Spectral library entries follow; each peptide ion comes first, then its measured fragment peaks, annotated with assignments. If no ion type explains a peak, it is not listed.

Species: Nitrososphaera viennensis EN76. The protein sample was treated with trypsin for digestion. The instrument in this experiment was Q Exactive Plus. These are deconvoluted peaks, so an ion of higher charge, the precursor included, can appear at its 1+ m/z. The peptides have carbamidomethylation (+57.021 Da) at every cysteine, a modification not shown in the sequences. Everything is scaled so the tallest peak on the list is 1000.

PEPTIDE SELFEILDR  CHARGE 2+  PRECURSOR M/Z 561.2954
86.097 / 510 [imm(L/I)] | 120.082 / 116 [imm(F)] | 175.119 / 196 [y1]
189.088 / 432 [a2] | 217.082 / 1000 [b2] | 290.148 / 55 [y2]
330.165 / 110 [b3] | 516.314 / 126 [y4] | 645.357 / 230 [y5]
792.428 / 568 [y6] | 905.512 / 157 [y7]
How sure: confident